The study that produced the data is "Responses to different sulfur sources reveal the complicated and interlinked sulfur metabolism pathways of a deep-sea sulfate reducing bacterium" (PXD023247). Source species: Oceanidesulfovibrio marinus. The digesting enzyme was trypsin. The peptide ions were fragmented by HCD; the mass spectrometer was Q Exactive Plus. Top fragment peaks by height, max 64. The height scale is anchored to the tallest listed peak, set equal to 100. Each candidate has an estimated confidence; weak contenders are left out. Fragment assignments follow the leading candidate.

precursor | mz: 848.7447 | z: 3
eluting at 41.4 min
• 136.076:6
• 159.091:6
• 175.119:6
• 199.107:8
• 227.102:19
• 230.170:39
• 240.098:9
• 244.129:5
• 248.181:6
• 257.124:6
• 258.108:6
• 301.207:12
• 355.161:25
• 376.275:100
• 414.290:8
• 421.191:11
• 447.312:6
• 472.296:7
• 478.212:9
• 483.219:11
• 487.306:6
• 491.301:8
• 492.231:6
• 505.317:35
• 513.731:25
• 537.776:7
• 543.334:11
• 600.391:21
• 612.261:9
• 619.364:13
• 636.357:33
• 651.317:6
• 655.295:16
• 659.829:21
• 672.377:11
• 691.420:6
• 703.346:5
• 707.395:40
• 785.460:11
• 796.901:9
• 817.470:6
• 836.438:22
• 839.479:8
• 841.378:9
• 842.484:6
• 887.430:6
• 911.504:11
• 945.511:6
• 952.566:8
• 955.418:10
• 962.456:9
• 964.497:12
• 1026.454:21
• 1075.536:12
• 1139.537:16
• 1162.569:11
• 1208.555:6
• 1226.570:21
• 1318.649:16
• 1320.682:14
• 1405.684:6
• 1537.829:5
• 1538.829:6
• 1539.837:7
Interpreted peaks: y1 = 376.28; y2 = 505.32; y3 = 636.36; y4 = 707.40; y5 = 836.44; y6 = 964.50; y9 = 1318.65; y9++ = 659.83; y10 = 1405.68; y10++ = 703.35; b2 = 492.23; b3 = 655.30; b4 = 841.38; b5 = 955.42; b6 = 1026.45; b7 = 1139.54; b8 = 1226.57; y2-H2O = 487.31; y7-NH3 = 1075.54; y7-H2O++ = 537.78; y9-NH3++ = 651.32; b6-CH4SO = 962.46; b8-CH4SO = 1162.57; b8-H2O = 1208.56; internal PE-CO = 199.11; internal PE = 227.10; internal EQ-H2O = 240.10; internal QQ = 257.12; internal EQ = 258.11; internal PEQ = 355.16; internal PEQQ = 483.22; internal PEQQE = 612.26; Y immonium = 136.08; W immonium = 159.09; cleaved tag = 230.17
Suggested sequence: (+229.16)-M(+15.99)DYWNALSPEQQEAMEK(+229.16)
Est. probability: 99%
PTMs: a TMT 6/10/11-plex tag on the N-terminus, oxidation on M1 and a TMT 6/10/11-plex tag on K17
Elemental formula: C105[13C]8H172N24[15N]2O36S2
Monoisotopic mass: 2543.2078 Da
Bond coverage: 13 of 16
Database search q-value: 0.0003
Protein match: ABC transporter substrate-binding protein (DQK91_16210, A0A6P1ZEA1)
Residues: 238-254
Protein's organism: Oceanidesulfovibrio marinus
Observed mass: 2543.212 Da